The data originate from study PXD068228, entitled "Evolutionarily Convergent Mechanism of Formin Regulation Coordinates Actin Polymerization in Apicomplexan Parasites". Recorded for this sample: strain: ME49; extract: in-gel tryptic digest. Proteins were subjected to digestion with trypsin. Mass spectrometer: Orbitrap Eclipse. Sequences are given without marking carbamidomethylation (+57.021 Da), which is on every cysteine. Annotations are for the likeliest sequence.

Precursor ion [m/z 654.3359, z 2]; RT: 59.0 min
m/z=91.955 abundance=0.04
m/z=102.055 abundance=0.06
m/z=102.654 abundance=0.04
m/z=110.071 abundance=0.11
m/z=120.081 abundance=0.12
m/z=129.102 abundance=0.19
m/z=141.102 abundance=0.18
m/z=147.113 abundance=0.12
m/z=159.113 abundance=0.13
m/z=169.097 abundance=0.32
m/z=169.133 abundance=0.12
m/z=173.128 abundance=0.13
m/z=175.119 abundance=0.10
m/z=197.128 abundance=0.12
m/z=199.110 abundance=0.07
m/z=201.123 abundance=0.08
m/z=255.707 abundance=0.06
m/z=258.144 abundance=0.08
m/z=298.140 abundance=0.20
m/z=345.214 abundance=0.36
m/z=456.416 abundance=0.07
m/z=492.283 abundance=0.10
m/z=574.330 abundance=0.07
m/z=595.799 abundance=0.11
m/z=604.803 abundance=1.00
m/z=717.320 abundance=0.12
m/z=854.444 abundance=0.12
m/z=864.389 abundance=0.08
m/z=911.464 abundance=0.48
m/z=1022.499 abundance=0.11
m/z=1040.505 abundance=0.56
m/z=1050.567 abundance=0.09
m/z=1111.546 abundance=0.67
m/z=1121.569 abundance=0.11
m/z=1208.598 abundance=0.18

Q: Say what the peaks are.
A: 147.11 y1, 345.21 y3, 492.28 y4, 854.44 y7, 911.46 y8, 1040.51 y9, 1111.55 y10, 1208.60 y11, 604.80 y11 2+, 197.13 b2, 129.10 y1-H2O, 1022.50 y9-H2O, 595.80 y11-H2O 2+, 169.13 a2, 141.10 internal PA-CO, 169.10 internal PA, 199.11 internal PT, 298.14 internal PAE, 102.06 imm(E), 120.08 imm(F)

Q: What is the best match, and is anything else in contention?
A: VPAEGSFQFPTK 99%

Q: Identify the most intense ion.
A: m/z 604.803 represents y11 2+, namely the last 11 residues (PAEGSFQFPTK), charge 2+.

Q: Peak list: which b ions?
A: b2.

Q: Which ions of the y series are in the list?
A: y1, y3, y4, y7, y8, y9, y10 and y11.

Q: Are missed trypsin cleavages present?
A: Zero missed sites.